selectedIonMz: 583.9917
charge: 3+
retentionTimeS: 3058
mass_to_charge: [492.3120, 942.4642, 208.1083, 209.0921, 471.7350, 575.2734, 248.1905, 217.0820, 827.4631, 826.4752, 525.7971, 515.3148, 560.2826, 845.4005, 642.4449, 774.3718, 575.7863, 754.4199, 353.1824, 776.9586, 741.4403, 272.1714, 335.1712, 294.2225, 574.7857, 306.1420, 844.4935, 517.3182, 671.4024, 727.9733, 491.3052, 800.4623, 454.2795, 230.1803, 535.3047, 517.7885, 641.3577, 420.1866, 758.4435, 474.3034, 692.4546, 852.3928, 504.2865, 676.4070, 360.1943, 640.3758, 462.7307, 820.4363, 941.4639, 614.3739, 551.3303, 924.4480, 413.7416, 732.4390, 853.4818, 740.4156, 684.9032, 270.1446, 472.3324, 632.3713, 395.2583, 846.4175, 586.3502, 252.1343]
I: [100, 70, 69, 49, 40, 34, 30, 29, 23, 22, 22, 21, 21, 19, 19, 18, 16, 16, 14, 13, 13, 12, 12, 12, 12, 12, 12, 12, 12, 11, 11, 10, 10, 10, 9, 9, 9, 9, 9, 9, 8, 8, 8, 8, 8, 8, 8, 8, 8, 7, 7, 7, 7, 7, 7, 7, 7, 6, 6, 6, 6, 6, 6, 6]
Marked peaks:
ion	m/z
y2	248.1905
y5	517.3182
b6	740.4156
y2-18	230.1803
y6-98	586.3502
y12-98(2+)	684.9032
y13-98(2+)	741.4403
y14-98(2+)	776.9586
b6-98	642.4449
b7-17	820.4363
precursor-98(3+)	551.3303
First choice: VAIIR[+6.0201]T[+79.9663]PPK[+4.0251]S[+79.9663]PATPK[+4.0251]
Chance of being right: 85%
Mods: a heavy SILAC label on R5, phosphorylation on T6, a SILAC label on K9, phosphorylation on S10 and a SILAC label on K15 | Chemical formula: C66[13C]6H120[2H]8N20O25P2 | Monoisotopic mass: 1748.9538 Da | Precursor error: -0.3 ppm | Bonds covered: 3 of 14 | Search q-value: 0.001 | Taxon: Homo sapiens | Observed mass: 1748.953 Da | Order taken from the database: V1-T6, P7-S10, P11-T13, P14-K15

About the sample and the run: Sample: Homo sapiens. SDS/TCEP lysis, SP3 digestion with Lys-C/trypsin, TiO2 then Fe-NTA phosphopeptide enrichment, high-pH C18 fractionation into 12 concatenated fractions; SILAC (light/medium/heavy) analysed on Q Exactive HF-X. Recorded for this sample: strain: Jurkat (CD22BBz CAR clone) co-incubated with NALM6; material: cells; time: 15 min co-incubation; extract: phosphopeptides (TiO2 and Fe-NTA enrichment); fraction: high pH fraction 5. The protease here was trypsin. Recorded with HCD fragmentation (instrument: Q Exactive HF-X).